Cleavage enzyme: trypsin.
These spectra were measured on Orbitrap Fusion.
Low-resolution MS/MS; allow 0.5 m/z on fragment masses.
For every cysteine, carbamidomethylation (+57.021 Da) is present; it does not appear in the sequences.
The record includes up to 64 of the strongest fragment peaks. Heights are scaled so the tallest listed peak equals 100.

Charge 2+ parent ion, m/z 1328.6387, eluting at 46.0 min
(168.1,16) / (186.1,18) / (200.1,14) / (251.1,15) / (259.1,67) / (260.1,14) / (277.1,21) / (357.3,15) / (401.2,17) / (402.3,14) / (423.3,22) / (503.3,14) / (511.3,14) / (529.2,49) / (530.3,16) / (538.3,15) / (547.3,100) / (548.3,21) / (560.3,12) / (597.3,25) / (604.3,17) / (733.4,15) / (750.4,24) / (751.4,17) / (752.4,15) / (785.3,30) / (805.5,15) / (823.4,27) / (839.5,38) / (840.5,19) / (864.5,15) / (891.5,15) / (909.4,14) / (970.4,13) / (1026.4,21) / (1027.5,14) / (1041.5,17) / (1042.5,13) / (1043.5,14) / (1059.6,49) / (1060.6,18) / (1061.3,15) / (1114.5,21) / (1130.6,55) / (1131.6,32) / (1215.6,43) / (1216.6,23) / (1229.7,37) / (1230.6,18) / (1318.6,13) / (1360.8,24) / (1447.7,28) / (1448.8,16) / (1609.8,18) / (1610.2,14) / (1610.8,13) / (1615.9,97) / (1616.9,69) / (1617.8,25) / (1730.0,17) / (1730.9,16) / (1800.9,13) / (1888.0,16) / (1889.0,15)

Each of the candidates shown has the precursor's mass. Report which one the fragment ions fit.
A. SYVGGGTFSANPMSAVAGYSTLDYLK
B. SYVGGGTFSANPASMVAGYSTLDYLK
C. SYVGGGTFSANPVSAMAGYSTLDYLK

SYVGGGTFSANPASMVAGYSTLDYLK, labeled B. Matching the b and y ions to the spectrum gives 14 for A, 16 for B and 13 for C.

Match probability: 99%
Matched peaks:
b2 251.1
y3 423.3
b6-H2O 503.3
y4 538.3
b7-H2O 604.3
y6 752.4
y7 839.5
y7 isotope 840.5
b10-H2O 909.4
b11 1041.5
y9 1059.6
y9 isotope 1060.6
y10 1130.6
y10 isotope 1131.6
y11 1229.7
y11 isotope 1230.6
y12 1360.8
y13 1447.7
y13 isotope 1448.8
y15 1615.9
y15 isotope 1616.9
y16 1730.0
y16 isotope 1730.9
y17 1800.9
y18 1888.0
y18 isotope 1889.0